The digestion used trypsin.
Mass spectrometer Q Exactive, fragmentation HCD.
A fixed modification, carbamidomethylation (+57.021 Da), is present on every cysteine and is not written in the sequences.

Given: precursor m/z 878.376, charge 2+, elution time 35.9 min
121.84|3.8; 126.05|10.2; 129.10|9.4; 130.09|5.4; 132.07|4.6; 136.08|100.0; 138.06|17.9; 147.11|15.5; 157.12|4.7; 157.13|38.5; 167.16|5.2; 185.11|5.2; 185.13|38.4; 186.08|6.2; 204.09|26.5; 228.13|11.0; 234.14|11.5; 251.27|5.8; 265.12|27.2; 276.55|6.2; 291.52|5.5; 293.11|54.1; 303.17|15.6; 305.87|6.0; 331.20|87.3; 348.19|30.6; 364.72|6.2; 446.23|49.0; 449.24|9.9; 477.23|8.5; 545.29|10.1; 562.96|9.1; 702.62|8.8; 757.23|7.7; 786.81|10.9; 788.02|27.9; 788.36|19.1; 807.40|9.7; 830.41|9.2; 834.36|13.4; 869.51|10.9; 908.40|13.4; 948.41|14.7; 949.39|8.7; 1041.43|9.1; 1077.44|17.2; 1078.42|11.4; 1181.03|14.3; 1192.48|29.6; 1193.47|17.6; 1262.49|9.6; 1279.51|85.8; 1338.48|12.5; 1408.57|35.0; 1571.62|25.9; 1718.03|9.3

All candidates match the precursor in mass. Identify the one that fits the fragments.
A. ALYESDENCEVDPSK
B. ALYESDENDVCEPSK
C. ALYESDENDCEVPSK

The answer is ALYESDENCEVDPSK, option A.

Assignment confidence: 0.99
What each peak is:
- 136.08: imm. Y
- 331.20: y3
- 1279.51: y11
- 293.11: internal YE
- 446.23: y4
- 157.13: a2
- 185.13: b2
- 1408.57: y12
- 348.19: b3
- 1192.48: y10
- 265.12: internal YE-CO
- 1571.62: y13
- 1077.44: y9
- 147.11: y1
- 948.41: y8
- 834.36: y7
- 234.14: y2
- 545.29: y5
- 449.24: a4
- 1262.49: y11-NH3
- 129.10: y1-H2O
- 477.23: b4
- 130.09: y1-NH3